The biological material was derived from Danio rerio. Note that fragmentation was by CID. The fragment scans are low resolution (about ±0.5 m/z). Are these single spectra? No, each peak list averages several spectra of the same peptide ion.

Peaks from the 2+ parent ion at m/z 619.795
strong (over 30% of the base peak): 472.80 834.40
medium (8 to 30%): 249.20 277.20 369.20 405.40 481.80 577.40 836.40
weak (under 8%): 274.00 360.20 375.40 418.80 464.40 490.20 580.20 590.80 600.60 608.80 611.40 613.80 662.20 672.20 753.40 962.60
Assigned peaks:
274.00 y(2)
375.40 y(3)
490.20 y(4)
577.40 y(5)
369.20 y(6) 2+
834.40 y(7)
962.60 y(8)
481.80 y(8) 2+
277.20 b(2)
405.40 b(3)
662.20 b(5)
360.20 y(6)-H2O 2+
472.80 y(8)-H2O 2+
249.20 a(2)
836.40 a(7)
Candidate: YLQPC[Carbamidomethyl]SDTVR, secure
Mods: carbamidomethylation on C5
Chemical formula: C52H83N15O18S
Bond coverage: 7 of 9
Stretches of unproven order: Y1-L2, V9-R10